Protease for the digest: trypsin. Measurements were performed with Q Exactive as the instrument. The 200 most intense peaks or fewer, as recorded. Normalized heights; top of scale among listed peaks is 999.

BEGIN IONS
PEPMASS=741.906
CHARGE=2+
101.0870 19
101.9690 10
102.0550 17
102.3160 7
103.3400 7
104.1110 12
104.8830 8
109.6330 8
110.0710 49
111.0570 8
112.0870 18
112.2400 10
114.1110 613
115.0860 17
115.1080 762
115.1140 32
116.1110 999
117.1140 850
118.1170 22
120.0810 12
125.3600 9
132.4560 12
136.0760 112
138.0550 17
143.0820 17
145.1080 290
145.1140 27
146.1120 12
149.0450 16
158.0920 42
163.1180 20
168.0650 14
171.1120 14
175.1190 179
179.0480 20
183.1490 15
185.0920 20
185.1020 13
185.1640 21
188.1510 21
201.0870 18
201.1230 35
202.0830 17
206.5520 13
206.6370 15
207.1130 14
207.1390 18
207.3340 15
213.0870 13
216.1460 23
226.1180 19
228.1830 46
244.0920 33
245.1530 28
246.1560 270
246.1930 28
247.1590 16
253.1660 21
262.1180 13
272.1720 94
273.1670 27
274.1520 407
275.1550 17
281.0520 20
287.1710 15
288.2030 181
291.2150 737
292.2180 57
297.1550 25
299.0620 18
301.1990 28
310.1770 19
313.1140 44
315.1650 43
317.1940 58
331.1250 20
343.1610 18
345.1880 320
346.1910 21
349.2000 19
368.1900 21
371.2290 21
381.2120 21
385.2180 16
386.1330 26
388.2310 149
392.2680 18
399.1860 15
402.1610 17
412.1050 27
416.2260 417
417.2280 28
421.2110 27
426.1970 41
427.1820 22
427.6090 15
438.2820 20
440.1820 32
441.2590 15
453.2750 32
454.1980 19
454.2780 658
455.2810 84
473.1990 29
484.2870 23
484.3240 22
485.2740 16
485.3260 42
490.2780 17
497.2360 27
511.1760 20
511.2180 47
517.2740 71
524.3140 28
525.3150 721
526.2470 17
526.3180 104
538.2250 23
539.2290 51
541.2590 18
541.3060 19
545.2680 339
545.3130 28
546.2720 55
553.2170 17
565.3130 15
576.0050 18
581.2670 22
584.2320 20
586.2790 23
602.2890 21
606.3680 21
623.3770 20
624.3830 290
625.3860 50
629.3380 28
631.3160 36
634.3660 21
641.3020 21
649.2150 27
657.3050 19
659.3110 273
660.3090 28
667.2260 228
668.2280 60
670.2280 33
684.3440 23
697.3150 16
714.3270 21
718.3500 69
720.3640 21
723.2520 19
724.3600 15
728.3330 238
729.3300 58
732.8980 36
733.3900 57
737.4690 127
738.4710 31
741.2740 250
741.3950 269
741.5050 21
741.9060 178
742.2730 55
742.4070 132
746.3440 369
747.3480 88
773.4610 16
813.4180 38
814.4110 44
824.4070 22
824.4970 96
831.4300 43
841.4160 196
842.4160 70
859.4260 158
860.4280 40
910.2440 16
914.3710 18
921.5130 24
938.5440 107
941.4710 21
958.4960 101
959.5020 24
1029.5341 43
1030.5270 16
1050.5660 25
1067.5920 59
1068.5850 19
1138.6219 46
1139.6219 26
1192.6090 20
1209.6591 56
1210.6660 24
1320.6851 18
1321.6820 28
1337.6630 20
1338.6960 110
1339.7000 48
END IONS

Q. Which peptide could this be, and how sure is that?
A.
- [iTRAQ4plex]-EAAENSLVAYK[iTRAQ4plex] [secure, 99%]

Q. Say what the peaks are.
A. immonium E (102.0550), reporter ion (114.1110), int(AA-CO) (115.0860), reporter ion (115.1080), reporter ion (115.1140), reporter ion (116.1110), reporter ion (117.1140), reporter ion isotope (118.1170), immonium Y (136.0760), int(AA) (143.0820), cleaved tag (145.1080), cleaved tag isotope (146.1120), int(VA) (171.1120), int(AE) (201.0870), int(SL) (201.1230), int(NS) (202.0830), int(EN) (244.0920), a(1) (246.1560), a(1) isotope (247.1590), b(1) (274.1520), b(1) isotope (275.1550), y(1) (291.2150), y(1) isotope (292.2180), int(NSL-H2O) (297.1550), int(ENS-H2O) (313.1140), int(NSL) (315.1650), a(2) (317.1940), int(ENS) (331.1250), b(2) (345.1880), b(2) isotope (346.1910), int(SLVA) (371.2290), a(3) (388.2310), int(AENS) (402.1610), b(3) (416.2260), b(3) isotope (417.2280), y(2) (454.2780), y(2) isotope (455.2810), a(4) (517.2740), y(3) (525.3150), y(3) isotope (526.3180), b(4) (545.2680), b(4) isotope (546.2720), y(4) (624.3830), y(4) isotope (625.3860), a(5) (631.3160), b(5)-H2O (641.3020), b(5) (659.3110), b(5) isotope (660.3090), a(6) (718.3500), b(6)-H2O (728.3330), b(6)-H2O isotope (729.3300), parent-H2O²⁺ (732.8980), parent-NH3²⁺ (733.3900), y(5) (737.4690), y(5) isotope (738.4710), parent²⁺ (741.9060), parent²⁺ isotope (742.4070), b(6) (746.3440), b(6) isotope (747.3480), y(6) (824.4970), a(7) (831.4300), b(7)-H2O (841.4160), b(7)-H2O isotope (842.4160), b(7) (859.4260), b(7) isotope (860.4280), y(7)-NH3 (921.5130), y(7) (938.5440), b(8)-NH3 (941.4710), b(8) (958.4960), b(8) isotope (959.5020), b(9) (1029.5341), y(8)-NH3 (1050.5660), y(8) (1067.5920), y(9) (1138.6219), y(9) isotope (1139.6219), y(10) (1209.6591), y(10) isotope (1210.6660)